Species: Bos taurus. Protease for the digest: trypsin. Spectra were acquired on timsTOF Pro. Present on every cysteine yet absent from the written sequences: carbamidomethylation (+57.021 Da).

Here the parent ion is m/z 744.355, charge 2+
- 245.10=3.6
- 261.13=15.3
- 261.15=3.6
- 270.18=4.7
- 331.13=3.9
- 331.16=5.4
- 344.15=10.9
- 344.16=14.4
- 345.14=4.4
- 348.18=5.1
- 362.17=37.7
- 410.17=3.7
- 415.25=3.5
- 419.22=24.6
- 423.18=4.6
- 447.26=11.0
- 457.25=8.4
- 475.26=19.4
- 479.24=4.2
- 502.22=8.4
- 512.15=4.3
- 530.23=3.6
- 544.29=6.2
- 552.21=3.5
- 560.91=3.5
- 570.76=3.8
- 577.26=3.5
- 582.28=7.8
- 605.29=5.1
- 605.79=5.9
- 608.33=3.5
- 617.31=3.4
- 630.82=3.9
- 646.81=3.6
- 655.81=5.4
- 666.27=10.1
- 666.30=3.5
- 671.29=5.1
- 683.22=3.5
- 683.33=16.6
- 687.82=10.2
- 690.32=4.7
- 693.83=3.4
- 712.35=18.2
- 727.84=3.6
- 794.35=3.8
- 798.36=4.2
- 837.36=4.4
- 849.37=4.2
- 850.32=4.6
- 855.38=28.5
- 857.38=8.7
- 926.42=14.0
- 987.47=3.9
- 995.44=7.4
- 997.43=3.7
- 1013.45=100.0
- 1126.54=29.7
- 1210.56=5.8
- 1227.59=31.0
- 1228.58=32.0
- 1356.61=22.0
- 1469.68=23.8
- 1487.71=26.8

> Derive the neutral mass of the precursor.
The expression (m/z − 1.00728) × 2 evaluates to 1486.695 Da.

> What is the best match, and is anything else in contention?
IM[Oxidation]TISAGDTYASNK, probability 0.99

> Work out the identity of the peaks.
261.13 (b2), 261.15 (y2), 331.13 (internal SAGD), 331.16 (y3-NH3), 344.16 (b3-H2O), 345.14 (internal AGDT), 348.18 (y3), 362.17 (b3), 419.22 (y4), 447.26 (a4), 457.25 (b4-H2O), 475.26 (b4), 544.29 (b5-H2O), 582.28 (y5), 605.29 (y12-H2O^2), 605.79 (y12-NH3^2), 655.81 (y13-CH4SO^2), 666.30 (y6-NH3), 683.33 (y6), 687.82 (y13^2), 712.35 (p-CH4SO^2), 798.36 (y7), 837.36 (y8-H2O), 855.38 (y8), 926.42 (y9), 995.44 (y10-H2O), 1013.45 (y10), 1126.54 (y11), 1210.56 (y12-NH3), 1227.59 (y12), 1228.58 (y12 13C), 1356.61 (y13-H2O), 1487.71 (p)

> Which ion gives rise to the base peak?
m/z 1013.45 is identified as y10, representing the last 10 residues (SAGDTYASNK), charge 1+.

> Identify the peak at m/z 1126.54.
At m/z 1126.54 the ion is y11, which denotes the last 11 residues (ISAGDTYASNK), charge 1+.

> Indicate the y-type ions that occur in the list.
y2, y3, y4, y5, y6, y7, y8, y9, y10, y11, y12 and y13.

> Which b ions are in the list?
b2, b3 and b4.